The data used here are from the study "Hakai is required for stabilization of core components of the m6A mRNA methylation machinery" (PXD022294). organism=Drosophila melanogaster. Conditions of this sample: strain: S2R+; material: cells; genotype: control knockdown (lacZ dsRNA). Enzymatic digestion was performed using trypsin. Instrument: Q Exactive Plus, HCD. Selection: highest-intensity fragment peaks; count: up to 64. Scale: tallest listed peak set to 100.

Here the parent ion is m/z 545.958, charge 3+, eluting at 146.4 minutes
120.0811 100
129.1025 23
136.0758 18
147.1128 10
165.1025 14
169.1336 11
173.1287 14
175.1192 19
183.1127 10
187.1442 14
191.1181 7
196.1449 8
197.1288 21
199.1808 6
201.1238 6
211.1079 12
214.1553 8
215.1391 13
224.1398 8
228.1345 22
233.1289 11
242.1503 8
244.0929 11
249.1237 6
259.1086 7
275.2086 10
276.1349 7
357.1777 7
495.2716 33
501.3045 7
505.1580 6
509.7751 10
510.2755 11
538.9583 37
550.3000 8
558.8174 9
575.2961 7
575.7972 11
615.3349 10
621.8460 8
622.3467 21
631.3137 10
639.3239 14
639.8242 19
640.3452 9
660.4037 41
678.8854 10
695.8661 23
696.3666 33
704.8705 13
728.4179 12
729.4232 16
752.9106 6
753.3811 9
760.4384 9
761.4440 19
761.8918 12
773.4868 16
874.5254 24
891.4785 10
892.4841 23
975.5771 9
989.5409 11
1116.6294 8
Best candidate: LNEYDDLINSALKK
Probability correct: 99%
Mods: none
Theoretical neutral mass: 1634.8516 Da
Bond coverage: 9 of 13
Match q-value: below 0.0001
Protein: Uncharacterized protein, isoform B (BEST:LD19244, Q9VID9)
Location: 1571-1584
Measured neutral mass: 1634.852 Da
Peak annotations: 147.1128 (y1+); 275.2086 (y2+); 660.4037 (y6+); 773.4868 (y7+); 501.3045 (y9++); 1116.6294 (y10+); 558.8174 (y10++); 640.3452 (y11++); 704.8705 (y12++); 761.8918 (y13++); 228.1345 (b2+); 357.1777 (b3+); 129.1025 (y1-H2O+); 550.3000 (y10-NH3++); 695.8661 (y12-H2O++); 753.3811 (y13-NH3++); 211.1079 (b2-NH3+); 136.0758 (immonium Y); 696.3666 (y12-H2O++ M+1)